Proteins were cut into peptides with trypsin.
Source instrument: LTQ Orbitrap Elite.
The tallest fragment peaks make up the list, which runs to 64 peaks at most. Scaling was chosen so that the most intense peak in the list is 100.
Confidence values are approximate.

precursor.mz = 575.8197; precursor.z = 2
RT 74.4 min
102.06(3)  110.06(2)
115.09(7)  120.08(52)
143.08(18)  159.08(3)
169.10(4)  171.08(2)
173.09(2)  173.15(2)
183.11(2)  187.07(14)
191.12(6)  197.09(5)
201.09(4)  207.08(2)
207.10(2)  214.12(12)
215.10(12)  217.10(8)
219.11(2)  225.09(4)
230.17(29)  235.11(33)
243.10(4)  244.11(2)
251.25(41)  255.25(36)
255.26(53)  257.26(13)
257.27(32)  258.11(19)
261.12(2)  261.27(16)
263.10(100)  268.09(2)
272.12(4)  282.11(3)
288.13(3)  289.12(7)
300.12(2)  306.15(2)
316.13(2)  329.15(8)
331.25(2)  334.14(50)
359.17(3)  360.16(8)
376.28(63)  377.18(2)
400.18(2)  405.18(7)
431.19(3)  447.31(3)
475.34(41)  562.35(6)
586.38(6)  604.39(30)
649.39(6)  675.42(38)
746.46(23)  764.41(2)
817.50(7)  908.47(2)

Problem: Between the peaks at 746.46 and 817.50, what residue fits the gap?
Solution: The step is 71.04; alanine (A) has residue mass 71.04 and matches it.

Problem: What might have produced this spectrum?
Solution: {"FDAAAAEVK[+229.1629]": "secure, 99%"}

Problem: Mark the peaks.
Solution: {"imm(E)": 102.06, "AA-CO internal": 115.09, "imm(F)": 120.08, "AA internal": 143.08, "DA-CO internal": 159.08, "AE-CO internal": 173.09, "DA internal": 187.07, "AE internal": 201.09, "AAA internal": 214.12, "intact tag": 230.17, "a(2)": 235.11, "DAA internal": 258.11, "b(2)": 263.10, "AAE internal": 272.12, "a(3)": 306.15, "b(3)-H2O": 316.13, "DAAA internal": 329.15, "b(3)": 334.14, "y(1)": 376.28, "a(4)": 377.18, "b(4)": 405.18, "y(2)": 475.34, "y(3)-H2O": 586.38, "y(3)": 604.39, "y(4)": 675.42, "y(5)": 746.46, "y(6)": 817.50}

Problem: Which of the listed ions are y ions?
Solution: y1, y2, y3, y4, y5 and y6.

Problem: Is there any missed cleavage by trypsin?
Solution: Zero.